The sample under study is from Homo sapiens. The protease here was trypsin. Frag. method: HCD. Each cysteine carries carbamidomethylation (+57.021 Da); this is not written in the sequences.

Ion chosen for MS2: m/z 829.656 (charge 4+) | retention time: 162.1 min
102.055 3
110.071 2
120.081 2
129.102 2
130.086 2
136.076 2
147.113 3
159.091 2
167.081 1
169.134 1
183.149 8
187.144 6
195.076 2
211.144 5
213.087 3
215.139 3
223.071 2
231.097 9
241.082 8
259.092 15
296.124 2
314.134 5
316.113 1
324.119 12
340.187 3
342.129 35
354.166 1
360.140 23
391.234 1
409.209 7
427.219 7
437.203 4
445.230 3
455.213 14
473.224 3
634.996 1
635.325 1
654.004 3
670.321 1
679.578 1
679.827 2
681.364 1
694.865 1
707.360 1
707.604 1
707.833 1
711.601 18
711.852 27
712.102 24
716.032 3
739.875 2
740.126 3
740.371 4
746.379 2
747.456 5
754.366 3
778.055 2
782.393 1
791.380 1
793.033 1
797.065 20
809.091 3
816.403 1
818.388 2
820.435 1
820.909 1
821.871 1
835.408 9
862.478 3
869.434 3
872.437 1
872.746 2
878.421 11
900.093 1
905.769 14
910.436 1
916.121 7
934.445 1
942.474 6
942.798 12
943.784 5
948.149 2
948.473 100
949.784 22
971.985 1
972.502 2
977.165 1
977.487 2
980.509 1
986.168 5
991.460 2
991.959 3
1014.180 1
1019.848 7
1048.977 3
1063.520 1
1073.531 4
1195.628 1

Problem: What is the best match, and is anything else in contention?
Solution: EETLPLEDGWWGPGTRSAAREDDSIRPFK 0.99

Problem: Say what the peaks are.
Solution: 147.113 (y1), 391.234 (y3), 747.456 (y6), 862.478 (y7), 445.230 (y11^3), 746.379 (y13^2), 634.996 (y17^3), 980.509 (y18^2), 654.004 (y18^3), 1073.531 (y19^2), 716.032 (y19^3), 778.055 (y20^3), 797.065 (y21^3), 835.408 (y22^3), 878.421 (y23^3), 916.121 (y24^3), 948.473 (y25^3), 986.168 (y26^3), 739.875 (y26^4), 1019.848 (y27^3), 259.092 (b2), 360.140 (b3), 473.224 (b4), 991.959 (b18^2), 129.102 (y1-H2O), 130.086 (y1-NH3), 971.985 (y18-NH3^2), 241.082 (b2-H2O), 342.129 (b3-H2O), 455.213 (b4-H2O), 102.055 (a1), 231.097 (a2), 183.149 (internal LP-CO), 187.144 (internal TL-CO), 211.144 (internal LP), 215.139 (internal TL), 340.187 (internal PLE), 120.081 (imm. F), 159.091 (imm. W), 635.325 (y17^3 M+1), 740.126 (y26^4 M+1), 740.371 (y26^4 M+2)